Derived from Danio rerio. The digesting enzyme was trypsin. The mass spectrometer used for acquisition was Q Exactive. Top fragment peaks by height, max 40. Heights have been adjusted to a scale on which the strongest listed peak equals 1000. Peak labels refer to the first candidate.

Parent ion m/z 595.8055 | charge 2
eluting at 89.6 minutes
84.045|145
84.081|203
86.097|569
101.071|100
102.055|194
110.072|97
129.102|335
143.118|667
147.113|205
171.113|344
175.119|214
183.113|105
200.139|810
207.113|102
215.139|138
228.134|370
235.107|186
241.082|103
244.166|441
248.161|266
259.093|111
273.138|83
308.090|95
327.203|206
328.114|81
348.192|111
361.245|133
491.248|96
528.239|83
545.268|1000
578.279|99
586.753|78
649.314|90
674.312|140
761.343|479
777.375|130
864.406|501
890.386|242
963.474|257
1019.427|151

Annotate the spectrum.
84.045 [imm E-H2O], 84.081 [imm K-NH3], 86.097 [imm L/I], 101.071 [imm Q], 102.055 [imm E], 129.102 [y1-H2O+], 147.113 [y1+], 200.139 [a2+], 228.134 [b2+], 327.203 [b3+], 491.248 [y4+], 578.279 [y5+], 649.314 [y6+], 777.375 [y8+], 864.406 [y9+], 963.474 [y10+]

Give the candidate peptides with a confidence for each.
NLVSGAASSQEK
Certainty: very strong, 99%
Further peaks fit a co-eluting peptide: GLEESEPGSER (2+, m/z 595.27): 171.113 [b2+], 175.119 [y1+], 545.268 [y5+], 674.312 [y6+], 761.343 [y7+], 890.386 [y8+], 1019.427 [y9+]